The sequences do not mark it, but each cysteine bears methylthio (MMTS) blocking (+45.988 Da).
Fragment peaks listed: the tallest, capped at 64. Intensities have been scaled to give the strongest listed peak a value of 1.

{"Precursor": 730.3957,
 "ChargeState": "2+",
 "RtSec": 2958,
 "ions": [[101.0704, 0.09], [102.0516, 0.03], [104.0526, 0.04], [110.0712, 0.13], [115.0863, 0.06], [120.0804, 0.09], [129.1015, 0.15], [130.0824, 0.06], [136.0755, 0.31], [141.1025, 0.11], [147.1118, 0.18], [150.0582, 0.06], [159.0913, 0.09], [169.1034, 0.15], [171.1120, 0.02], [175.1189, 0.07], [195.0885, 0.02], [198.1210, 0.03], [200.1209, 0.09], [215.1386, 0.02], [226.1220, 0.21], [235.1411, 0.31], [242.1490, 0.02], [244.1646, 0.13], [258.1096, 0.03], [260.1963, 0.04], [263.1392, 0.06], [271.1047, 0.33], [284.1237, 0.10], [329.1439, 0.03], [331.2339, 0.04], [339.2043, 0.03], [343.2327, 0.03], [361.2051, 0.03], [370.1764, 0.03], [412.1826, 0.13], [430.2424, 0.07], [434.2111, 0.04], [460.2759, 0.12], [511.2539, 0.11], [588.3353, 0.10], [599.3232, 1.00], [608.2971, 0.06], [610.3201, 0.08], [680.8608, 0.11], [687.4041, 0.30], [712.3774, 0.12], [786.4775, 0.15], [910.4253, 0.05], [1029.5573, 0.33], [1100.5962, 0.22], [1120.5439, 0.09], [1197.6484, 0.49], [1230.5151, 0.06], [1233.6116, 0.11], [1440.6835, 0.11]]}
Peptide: VYPADQVVQEAIK (near certain)
Monoisotopic mass: 1458.7718 Da
Error: +3.4 ppm
Intensity explained: 63%
Bonds covered: 11 of 12
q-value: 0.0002
Precursor neutral mass: 1458.777 Da
Assignments: 101.0704: immonium Q, 129.1015: y1-H2O, 136.0755: immonium Y, 147.1118: y1, 235.1411: a2, 258.1096: int QE, 260.1963: y2, 263.1392: b2, 284.1237: int PAD, 329.1439: int QEA, 331.2339: y3, 412.1826: int PADQ, 460.2759: y4, 511.2539: int PADQV, 588.3353: y5, 599.3232: y11++, 610.3201: int PADQVV, 680.8608: y12++, 687.4041: y6, 786.4775: y7, 1029.5573: y9, 1100.5962: y10, 1197.6484: y11

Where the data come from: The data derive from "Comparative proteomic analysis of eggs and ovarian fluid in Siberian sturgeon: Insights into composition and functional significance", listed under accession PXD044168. Sample origin: Acipenser baerii. Protease: trypsin. The mass spectrometer was Orbitrap Exploris 480.